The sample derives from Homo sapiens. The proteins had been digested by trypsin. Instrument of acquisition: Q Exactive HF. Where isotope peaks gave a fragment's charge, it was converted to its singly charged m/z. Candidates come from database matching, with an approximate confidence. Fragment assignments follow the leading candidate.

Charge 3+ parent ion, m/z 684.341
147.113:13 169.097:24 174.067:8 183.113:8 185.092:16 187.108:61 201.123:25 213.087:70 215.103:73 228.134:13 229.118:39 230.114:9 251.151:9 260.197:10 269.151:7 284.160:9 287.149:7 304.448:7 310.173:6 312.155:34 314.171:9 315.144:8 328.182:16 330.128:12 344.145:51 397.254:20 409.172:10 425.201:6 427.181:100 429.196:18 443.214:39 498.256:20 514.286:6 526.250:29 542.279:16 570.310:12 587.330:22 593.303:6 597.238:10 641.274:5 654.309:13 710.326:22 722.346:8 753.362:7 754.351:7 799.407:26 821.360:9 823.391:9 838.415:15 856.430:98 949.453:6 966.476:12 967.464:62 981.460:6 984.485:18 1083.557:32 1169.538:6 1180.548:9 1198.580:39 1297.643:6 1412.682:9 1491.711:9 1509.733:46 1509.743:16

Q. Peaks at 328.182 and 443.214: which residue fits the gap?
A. Difference 115.032, in line with aspartate (D) (residue mass 115.027).

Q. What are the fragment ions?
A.
mz,ion
147.113,y1
260.197,y2
397.254,y3
587.330,y4
799.407,y6
856.430,y7
984.485,y8
1083.557,y9
1198.580,y10
1297.643,y11
1412.682,y12
1509.733,y13
215.103,b2
328.182,b3
443.214,b4
542.279,b5
838.415,y7-H2O
966.476,y8-H2O
967.464,y8-NH3
1491.711,y13-H2O
310.173,b3-H2O
425.201,b4-H2O
187.108,a2
514.286,a5
185.092,int(PD-CO)
201.123,int(DI-CO)
213.087,int(PD)
228.134,int(VQ)
229.118,int(DI)
251.151,int(HL)
312.155,int(DVP)
314.171,int(VDV)
330.128,int(DVD)
344.145,int(DID)
427.181,int(DVPD)
429.196,int(DVDV)
526.250,int(PDVDV)
654.309,int(PDVDVQ)

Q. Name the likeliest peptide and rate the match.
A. VDIDVPDVDVQGPDW[Trp->Kynurenin]HLK [0.90]

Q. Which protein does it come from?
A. Neuroblast differentiation-associated protein AHNAK (AHNAK, Q09666), residues 4170 to 4187.

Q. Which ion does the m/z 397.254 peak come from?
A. It is y3 at m/z 397.254: the last 3 residues (HLK), charge 1+.